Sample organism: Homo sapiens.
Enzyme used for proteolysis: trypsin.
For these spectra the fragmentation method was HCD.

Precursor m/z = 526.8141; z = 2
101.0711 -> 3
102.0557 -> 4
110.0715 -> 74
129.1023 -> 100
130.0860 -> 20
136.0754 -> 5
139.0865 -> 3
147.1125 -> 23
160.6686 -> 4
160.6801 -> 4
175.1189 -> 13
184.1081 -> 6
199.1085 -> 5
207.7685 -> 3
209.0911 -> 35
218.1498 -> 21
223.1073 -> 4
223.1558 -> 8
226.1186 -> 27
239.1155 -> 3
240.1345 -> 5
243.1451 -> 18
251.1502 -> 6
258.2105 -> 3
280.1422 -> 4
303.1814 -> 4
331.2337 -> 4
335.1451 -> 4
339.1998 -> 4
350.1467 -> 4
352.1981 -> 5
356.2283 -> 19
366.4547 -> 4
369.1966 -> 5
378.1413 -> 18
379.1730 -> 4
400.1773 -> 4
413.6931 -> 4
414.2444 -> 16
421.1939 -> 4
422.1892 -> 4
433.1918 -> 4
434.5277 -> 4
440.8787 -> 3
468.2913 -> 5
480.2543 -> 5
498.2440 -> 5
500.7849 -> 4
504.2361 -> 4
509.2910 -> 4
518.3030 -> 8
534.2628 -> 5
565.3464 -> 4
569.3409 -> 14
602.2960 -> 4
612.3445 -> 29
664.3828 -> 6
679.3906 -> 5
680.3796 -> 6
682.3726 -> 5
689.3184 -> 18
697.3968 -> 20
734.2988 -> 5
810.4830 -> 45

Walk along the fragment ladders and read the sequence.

Converting the precursor at m/z 526.8141 (2+) to neutral mass gives 1051.614 Da.

y ions, from the C-terminus, starting at water plus a proton (19.018):
y1 147.1125: +128.0947 = K
y2 218.1498: +71.0373 = A
y3 331.2337: +113.0839 = L/I
y4 468.2913: +137.0576 = H
y5 569.3409: +101.0496 = T
y6 697.3968: +128.0559 = Q
y7 810.4830: +113.0862 = L/I
Difference between MH+ and the last y ion: 242.14 = maybe E + L/I, or K + N; order not shown

Series: b; read from: N-terminus; start: a proton (1.007):
b2 243.1451: +242.1378 = maybe E + L/I, or K + N; order not shown
b3 356.2283: +113.0832 = L/I

Combined: {242.1378}LQTHLAK. These steps give only the mass of each gap. L is written for L/I.

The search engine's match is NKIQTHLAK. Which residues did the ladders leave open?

242.1378 Da is NK, whose residues add up to 242.138.
Calculated mass 1051.614 Da; observed 1051.614 Da.

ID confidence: confident
Interpreted peaks:
m/z 147.11: y1+
m/z 218.15: y2+
m/z 331.23: y3+
m/z 468.29: y4+
m/z 569.34: y5+
m/z 697.40: y6+
m/z 810.48: y7+
m/z 243.15: b2+
m/z 356.23: b3+
m/z 129.10: y1-H2O+
m/z 130.09: y1-NH3+
m/z 679.39: y6-H2O+
m/z 226.12: b2-NH3+
m/z 339.20: b3-NH3+
m/z 518.30: p-NH3++
m/z 223.16: internal HL-CO
m/z 239.12: internal TH
m/z 251.15: internal HL
m/z 352.20: internal THL
m/z 480.25: internal IQTH
m/z 101.07: imm. Q
m/z 110.07: imm. H